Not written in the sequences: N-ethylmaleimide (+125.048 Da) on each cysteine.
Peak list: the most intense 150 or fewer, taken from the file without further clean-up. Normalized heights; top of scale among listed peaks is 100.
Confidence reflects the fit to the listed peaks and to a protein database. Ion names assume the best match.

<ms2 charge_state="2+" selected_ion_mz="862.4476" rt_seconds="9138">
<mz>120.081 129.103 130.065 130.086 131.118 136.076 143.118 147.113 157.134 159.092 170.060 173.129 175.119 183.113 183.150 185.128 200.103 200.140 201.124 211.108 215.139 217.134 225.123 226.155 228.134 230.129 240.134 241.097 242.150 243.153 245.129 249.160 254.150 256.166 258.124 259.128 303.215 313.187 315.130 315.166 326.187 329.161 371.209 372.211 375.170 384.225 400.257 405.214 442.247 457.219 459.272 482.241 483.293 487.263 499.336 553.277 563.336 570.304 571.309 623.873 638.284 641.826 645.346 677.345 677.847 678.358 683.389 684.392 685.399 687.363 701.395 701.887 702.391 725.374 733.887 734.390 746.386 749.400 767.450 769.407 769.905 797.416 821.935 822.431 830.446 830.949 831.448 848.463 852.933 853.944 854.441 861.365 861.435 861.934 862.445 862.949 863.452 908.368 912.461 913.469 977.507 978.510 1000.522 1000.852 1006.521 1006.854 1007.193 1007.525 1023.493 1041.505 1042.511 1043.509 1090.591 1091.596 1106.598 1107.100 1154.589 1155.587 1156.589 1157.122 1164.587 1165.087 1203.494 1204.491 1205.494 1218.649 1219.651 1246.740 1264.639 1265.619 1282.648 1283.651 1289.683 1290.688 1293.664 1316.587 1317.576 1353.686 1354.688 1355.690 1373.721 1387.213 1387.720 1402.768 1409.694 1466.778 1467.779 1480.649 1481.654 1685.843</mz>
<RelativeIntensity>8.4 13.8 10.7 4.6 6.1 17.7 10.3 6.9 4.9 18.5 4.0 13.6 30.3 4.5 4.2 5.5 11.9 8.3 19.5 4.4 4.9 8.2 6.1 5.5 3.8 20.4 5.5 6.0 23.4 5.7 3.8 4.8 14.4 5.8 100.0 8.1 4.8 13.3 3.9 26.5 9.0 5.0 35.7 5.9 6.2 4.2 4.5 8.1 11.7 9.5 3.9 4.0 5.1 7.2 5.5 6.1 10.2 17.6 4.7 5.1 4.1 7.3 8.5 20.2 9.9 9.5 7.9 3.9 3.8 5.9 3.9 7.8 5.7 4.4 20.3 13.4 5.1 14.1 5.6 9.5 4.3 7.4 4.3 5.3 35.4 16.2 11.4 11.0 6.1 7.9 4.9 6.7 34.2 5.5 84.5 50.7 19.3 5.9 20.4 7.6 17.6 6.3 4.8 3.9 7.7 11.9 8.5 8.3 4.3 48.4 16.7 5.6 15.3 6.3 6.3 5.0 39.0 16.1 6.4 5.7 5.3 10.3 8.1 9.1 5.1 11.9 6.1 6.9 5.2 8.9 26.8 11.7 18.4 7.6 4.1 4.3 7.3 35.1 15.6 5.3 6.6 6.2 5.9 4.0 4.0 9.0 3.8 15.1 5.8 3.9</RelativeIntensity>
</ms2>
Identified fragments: y1 (175.12), y2 (303.22), y4 (563.34), y5 (678.36), y6 (749.40), y7 (912.46), y8 (1041.51), y9 (1154.59), y10 (1282.65), y10^2 (641.83), y11 (1353.69), y11^2 (677.35), y12 (1466.78), y12^2 (733.89), y13^2 (769.41), b2 (258.12), b3 (371.21), b4 (442.25), b5 (570.30), b6 (683.39), y4-CH4SO (499.34), y6-CH4SO (685.40), y7-CH4SO (848.46), y8-CH4SO (977.51), y8-H2O (1023.49), y9-CH4SO (1090.59), y10-CH4SO (1218.65), y10-H2O (1264.64), y10-NH3 (1265.62), y11-CH4SO (1289.68), y11-CH4SO^2 (645.35), y12-CH4SO (1402.77), y12-CH4SO^2 (701.89), y12-NH3^2 (725.37), b5-NH3 (553.28), a2 (230.13), parent-CH4SO^2 (830.45), parent^2 (862.45), int(AI-CO) (157.13), int(AI) (185.13), int(AQ) (200.10), int(QI) (242.15), int(AIA) (256.17), int(IAQ) (313.19), int(AIAQ) (384.23), imm(Y) (136.08), imm(W) (159.09), int(QI) M+1 (243.15), b2 M+1 (259.13), b3 M+1 (372.21), b5 M+1 (571.31), y11^2 M+1 (677.85), b6 M+1 (684.39), y12-CH4SO^2 M+1 (702.39), y12^2 M+1 (734.39), y13^2 M+1 (769.91), parent-CH4SO^2 M+1 (830.95), parent-CH4SO^2 M+2 (831.45), parent^2 M+1 (862.95), parent^2 M+2 (863.45), y7 M+1 (913.47), y8-CH4SO M+1 (978.51), y8 M+1 (1042.51), y8 M+2 (1043.51), y9-CH4SO M+1 (1091.60), y9 M+1 (1155.59), y9 M+2 (1156.59), y10-CH4SO M+1 (1219.65), y10 M+1 (1283.65), y11-CH4SO M+1 (1290.69), y11 M+1 (1354.69), y11 M+2 (1355.69), y12 M+1 (1467.78)
Peptide call: WAIAQIEYADM[Oxidation]LKR 0.99
Modified residues: oxidation on M11
Calculated monoisotopic mass: 1722.8763 Da
Share of listed intensity explained: 67%
Cleavages seen: 12 of 13
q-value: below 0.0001
From protein: Dynein heavy chain, cytoplasmic (Dhc64C, P37276)
Organism: Drosophila melanogaster
Order taken from the database: M11-L12

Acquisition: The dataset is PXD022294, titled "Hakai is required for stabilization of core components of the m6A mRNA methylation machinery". organism=Drosophila melanogaster. Experimental condition: strain: S2R+; material: cells; genotype: control knockdown (lacZ dsRNA). The digestion used trypsin. MS2 spectra: HCD, acquired on Q Exactive Plus.